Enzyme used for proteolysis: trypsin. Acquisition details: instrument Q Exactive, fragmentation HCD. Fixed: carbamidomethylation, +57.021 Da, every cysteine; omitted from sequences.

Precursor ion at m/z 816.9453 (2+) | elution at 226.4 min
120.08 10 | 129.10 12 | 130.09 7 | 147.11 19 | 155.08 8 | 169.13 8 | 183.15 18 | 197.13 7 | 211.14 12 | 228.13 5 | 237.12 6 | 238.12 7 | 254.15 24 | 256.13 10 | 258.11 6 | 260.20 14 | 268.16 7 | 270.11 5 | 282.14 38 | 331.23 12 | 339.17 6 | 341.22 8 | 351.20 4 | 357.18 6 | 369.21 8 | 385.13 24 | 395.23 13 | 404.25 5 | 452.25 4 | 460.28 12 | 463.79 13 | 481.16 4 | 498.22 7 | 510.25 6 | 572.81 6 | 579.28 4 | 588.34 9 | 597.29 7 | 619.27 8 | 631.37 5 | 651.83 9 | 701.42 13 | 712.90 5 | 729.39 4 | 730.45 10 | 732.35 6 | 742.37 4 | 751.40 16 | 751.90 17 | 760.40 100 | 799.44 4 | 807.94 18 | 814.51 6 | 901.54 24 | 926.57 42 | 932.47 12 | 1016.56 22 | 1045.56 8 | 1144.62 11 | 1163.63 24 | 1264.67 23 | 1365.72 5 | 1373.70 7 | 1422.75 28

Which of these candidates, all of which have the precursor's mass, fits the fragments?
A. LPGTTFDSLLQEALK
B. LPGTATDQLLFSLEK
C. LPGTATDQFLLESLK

Candidate A.

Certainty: 99%
Identified fragments: imm. F = 120.08; y1-H2O = 129.10; y1-NH3 = 130.09; y1 = 147.11; int. PG = 155.08; a2 = 183.15; b2 = 211.14; int. PGT-H2O = 238.12; int. PGT = 256.13; int. QE = 258.11; y2 = 260.20; b3 = 268.16; y3 = 331.23; a4 = 341.22; b4-H2O = 351.20; int. PGTT = 357.18; b4 = 369.21; b5-H2O = 452.25; y4 = 460.28; y5 = 588.34; int. PGTTFD = 619.27; y6 = 701.42; b7 = 732.35; y14-H2O 2+ = 751.40; y14-NH3 2+ = 751.90; y14 2+ = 760.40; parent-H2O 2+ = 807.94; y7 = 814.51; y8 = 901.54; b9 = 932.47; y9 = 1016.56; b10 = 1045.56; y10 = 1163.63; y11 = 1264.67; y12 = 1365.72; b13 = 1373.70; y13 = 1422.75